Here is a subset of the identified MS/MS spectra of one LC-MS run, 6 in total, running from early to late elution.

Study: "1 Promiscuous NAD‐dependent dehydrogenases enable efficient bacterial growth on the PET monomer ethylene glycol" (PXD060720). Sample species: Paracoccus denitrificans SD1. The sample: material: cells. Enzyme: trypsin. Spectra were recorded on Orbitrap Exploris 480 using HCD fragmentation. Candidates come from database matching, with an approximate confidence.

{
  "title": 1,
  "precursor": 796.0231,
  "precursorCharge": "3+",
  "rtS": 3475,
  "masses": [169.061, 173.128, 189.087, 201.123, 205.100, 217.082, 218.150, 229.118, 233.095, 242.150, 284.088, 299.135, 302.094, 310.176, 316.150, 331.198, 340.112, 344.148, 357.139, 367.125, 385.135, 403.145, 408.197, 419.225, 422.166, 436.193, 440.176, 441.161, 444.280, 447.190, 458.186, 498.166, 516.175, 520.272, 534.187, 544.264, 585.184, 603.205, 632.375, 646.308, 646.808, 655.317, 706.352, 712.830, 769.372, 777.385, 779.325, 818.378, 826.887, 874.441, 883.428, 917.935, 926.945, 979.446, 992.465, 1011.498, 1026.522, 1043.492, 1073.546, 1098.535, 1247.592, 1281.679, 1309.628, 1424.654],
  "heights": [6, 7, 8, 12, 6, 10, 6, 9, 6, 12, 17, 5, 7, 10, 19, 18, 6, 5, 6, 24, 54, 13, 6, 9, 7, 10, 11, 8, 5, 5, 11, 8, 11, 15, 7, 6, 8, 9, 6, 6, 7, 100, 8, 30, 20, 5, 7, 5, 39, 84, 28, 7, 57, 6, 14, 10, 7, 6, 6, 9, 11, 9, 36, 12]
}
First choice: EGDTMSLDIDPNSHPAWTGGSAK (confidence 0.99)
Modifications: none | Calculated monoisotopic mass: 2385.0543 Da | Intensity explained: 77% | Bond coverage: 16 of 22 | Protein match: Large ribosomal subunit protein bL31 (rpmE, A1B8V7) | Measured neutral mass: 2385.047 Da
Peak annotations: 169.061 (b2-H2O) | 189.087 (DT-CO internal) | 201.123 (y2-NH3) | 205.100 (TM-CO internal) | 217.082 (DT internal) | 218.150 (y2) | 229.118 (LD internal) | 233.095 (TM internal) | 284.088 (b3-H2O) | 299.135 (PNS internal) | 302.094 (b3) | 316.150 (SLD internal) | 344.148 (DID internal) | 385.135 (b4-H2O) | 403.145 (b4) | 419.225 (y5) | 436.193 (PNSH internal) | 447.190 (MSLD internal) | 516.175 (b5-H2O) | 520.272 (y6) | 534.187 (b5) | 603.205 (b6-H2O) | 646.308 (y13-H2O^2) | 646.808 (y13-NH3^2) | 655.317 (y13^2) | 706.352 (y7) | 712.830 (y14^2) | 769.372 (y15^2) | 777.385 (y8) | 818.378 (y16-NH3^2) | 826.887 (y16^2) | 874.441 (y9) | 883.428 (y17^2) | 917.935 (y18-H2O^2) | 926.945 (y18^2) | 992.465 (y19^2) | 1011.498 (y10) | 1098.535 (y11) | 1309.628 (y13) | 1424.654 (y14)

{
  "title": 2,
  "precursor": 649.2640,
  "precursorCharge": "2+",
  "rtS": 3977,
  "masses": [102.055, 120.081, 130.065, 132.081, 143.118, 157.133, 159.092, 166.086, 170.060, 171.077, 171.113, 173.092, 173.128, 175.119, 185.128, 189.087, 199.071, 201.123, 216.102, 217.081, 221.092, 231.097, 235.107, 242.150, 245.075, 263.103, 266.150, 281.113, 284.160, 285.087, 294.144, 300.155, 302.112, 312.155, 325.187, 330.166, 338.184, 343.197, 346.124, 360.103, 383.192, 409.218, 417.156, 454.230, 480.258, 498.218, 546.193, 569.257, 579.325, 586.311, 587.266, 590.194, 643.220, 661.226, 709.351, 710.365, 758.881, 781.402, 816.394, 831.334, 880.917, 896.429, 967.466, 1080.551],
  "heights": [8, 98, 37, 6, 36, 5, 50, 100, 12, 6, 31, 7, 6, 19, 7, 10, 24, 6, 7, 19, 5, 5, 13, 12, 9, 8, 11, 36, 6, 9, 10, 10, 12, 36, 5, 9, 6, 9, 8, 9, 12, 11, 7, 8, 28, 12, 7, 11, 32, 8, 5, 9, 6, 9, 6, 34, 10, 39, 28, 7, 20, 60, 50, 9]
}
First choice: AVATEDEDWDF (confidence 0.99)
Modifications: none | Calculated monoisotopic mass: 1296.5146 Da | Intensity explained: 38% | Bond coverage: 7 of 10 | Protein match: Ribonucleoside-diphosphate reductase subunit beta (Pden_4378, A1BA98) | Measured neutral mass: 1296.513 Da
Peak annotations: 102.055 (imm. E) | 120.081 (imm. F) | 143.118 (a2) | 159.092 (imm. W) | 166.086 (y1) | 171.113 (b2) | 242.150 (b3) | 263.103 (y2-H2O) | 281.113 (y2) | 325.187 (b4-H2O) | 343.197 (b4) | 346.124 (TED internal) | 360.103 (DED internal) | 454.230 (b5-H2O) | 569.257 (b6-H2O) | 587.266 (b6) | 831.334 (b8)

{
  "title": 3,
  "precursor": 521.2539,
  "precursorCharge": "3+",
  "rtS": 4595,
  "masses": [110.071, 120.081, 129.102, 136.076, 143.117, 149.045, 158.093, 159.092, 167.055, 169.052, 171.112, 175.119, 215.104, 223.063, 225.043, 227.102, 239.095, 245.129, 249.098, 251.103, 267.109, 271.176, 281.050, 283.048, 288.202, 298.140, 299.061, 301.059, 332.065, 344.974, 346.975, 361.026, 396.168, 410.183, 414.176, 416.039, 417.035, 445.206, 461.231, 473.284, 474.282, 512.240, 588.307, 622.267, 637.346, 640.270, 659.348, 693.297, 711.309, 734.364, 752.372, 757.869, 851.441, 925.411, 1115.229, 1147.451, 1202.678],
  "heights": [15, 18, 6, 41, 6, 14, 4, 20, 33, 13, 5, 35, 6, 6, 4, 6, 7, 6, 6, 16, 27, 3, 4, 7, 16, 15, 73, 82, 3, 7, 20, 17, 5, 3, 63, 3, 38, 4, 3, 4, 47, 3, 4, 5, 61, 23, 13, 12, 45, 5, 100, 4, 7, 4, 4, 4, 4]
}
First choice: EHFPEAVDYWLR (confidence 0.99)
Modifications: none | Calculated monoisotopic mass: 1560.7361 Da | Intensity explained: 60% | Bond coverage: 9 of 11 | Protein match: Molybdopterin dehydrogenase, FAD-binding protein (Pden_4257, A1B9X7) | Measured neutral mass: 1560.740 Da
Peak annotations: 110.071 (imm. H) | 120.081 (imm. F) | 136.076 (imm. Y) | 143.117 (AV-CO internal) | 158.093 (y1-NH3) | 159.092 (imm. W) | 171.112 (AV internal) | 175.119 (y1) | 215.104 (VD internal) | 227.102 (PE internal) | 245.129 (FP internal) | 249.098 (b2-H2O) | 267.109 (b2) | 271.176 (y2-NH3) | 288.202 (y2) | 298.140 (PEA internal) | 396.168 (b3-H2O) | 414.176 (b3) | 445.206 (FPEA internal) | 474.282 (y3) | 622.267 (b5-H2O) | 637.346 (y4) | 640.270 (b5) | 693.297 (b6-H2O) | 711.309 (b6) | 734.364 (y5-H2O) | 752.372 (y5) | 851.441 (y6) | 925.411 (b8)

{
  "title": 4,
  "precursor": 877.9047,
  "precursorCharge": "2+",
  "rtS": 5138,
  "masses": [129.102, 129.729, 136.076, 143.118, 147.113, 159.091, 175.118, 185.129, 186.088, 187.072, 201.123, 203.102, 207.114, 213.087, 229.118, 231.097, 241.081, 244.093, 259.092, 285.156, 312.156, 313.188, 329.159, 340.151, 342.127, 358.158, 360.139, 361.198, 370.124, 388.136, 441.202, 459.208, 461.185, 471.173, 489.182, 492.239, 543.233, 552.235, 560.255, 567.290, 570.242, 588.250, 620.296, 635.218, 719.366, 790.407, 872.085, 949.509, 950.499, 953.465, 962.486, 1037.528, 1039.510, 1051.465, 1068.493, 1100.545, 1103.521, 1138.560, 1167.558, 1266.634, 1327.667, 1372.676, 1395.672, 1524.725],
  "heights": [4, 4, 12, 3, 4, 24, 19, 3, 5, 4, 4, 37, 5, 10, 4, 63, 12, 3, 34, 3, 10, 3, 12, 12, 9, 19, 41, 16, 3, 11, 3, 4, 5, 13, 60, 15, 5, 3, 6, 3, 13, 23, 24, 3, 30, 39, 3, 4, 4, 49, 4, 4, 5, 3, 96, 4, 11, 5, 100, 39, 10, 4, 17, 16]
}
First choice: TEEEVVDYAVQMWR (confidence 0.99)
Modifications: none | Calculated monoisotopic mass: 1753.7981 Da | Intensity explained: 86% | Bond coverage: 12 of 13 | Protein match: Vitamin B12-dependent ribonucleotide reductase (Pden_0951, A1B0L8) | Measured neutral mass: 1753.795 Da
Peak annotations: 136.076 (imm. Y) | 159.091 (imm. W) | 175.118 (y1) | 201.123 (EV-CO internal) | 203.102 (a2) | 213.087 (b2-H2O) | 229.118 (EV internal) | 231.097 (b2) | 241.081 (EE-H2O internal) | 259.092 (EE internal) | 340.151 (EEV-H2O internal) | 342.127 (b3-H2O) | 358.158 (EEV internal) | 360.139 (b3) | 361.198 (y2) | 370.124 (EEE-H2O internal) | 388.136 (EEE internal) | 461.185 (a4) | 471.173 (b4-H2O) | 489.182 (b4) | 492.239 (y3) | 560.255 (a5) | 570.242 (b5-H2O) | 588.250 (b5) | 620.296 (y4) | 719.366 (y5) | 790.407 (y6) | 953.465 (y7) | 1051.465 (y8-NH3) | 1068.493 (y8) | 1167.558 (y9) | 1266.634 (y10) | 1395.672 (y11) | 1524.725 (y12)

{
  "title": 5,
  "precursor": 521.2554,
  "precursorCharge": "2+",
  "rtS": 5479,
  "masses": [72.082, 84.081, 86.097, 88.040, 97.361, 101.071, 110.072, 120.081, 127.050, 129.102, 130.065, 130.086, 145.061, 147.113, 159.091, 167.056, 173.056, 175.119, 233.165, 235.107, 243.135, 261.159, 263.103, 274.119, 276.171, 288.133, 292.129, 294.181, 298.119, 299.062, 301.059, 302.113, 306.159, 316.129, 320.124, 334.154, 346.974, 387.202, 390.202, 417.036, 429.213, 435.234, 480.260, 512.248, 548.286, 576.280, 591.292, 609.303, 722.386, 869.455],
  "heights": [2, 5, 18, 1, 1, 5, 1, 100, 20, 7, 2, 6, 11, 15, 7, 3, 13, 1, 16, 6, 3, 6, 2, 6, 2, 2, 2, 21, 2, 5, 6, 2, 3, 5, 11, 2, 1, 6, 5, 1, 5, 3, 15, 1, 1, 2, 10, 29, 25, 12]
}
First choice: GDFLEWFK (confidence 0.99)
Modifications: none | Calculated monoisotopic mass: 1040.4967 Da | Intensity explained: 86% | Bond coverage: 6 of 7 | Protein match: Xylose isomerase domain protein TIM barrel (Pden_1679, A1B2N2) | Measured neutral mass: 1040.496 Da
Peak annotations: 84.081 (imm. K-NH3) | 86.097 (imm. L/I) | 88.040 (imm. D) | 120.081 (imm. F) | 129.102 (y1-H2O) | 130.086 (y1-NH3) | 145.061 (a2) | 147.113 (y1) | 159.091 (imm. W) | 173.056 (b2) | 233.165 (FL-CO internal) | 235.107 (DF-CO internal) | 243.135 (LE internal) | 261.159 (FL internal) | 263.103 (DF internal) | 276.171 (y2-H2O) | 288.133 (EW-CO internal) | 292.129 (a3) | 294.181 (y2) | 298.119 (EW-H2O internal) | 302.113 (b3-H2O) | 306.159 (WF-CO internal) | 316.129 (EW internal) | 320.124 (b3) | 334.154 (WF internal) | 390.202 (FLE internal) | 429.213 (LEW internal) | 435.234 (y6^2) | 480.260 (y3) | 512.248 (prec-H2O^2) | 576.280 (FLEW internal) | 591.292 (y4-H2O) | 609.303 (y4) | 722.386 (y5) | 869.455 (y6)

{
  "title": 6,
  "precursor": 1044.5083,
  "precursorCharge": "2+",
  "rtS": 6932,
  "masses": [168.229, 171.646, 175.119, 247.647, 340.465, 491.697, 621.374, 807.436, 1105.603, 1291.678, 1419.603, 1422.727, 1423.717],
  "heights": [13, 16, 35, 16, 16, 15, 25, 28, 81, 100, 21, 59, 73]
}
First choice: GGSGM[+15.9949]FLMWNALADYVLAR (confidence 0.85)
Modifications: oxidation on M5 | Calculated monoisotopic mass: 2086.9969 Da | Intensity explained: 66% | Bond coverage: 6 of 18 | Protein match: L-ornithine N(alpha)-acyltransferase (Pden_4506, A1BAM6) | Measured neutral mass: 2087.002 Da
Peak annotations: 175.119 (y1) | 621.374 (y5) | 807.436 (y7) | 1105.603 (y10) | 1291.678 (y11) | 1422.727 (y12)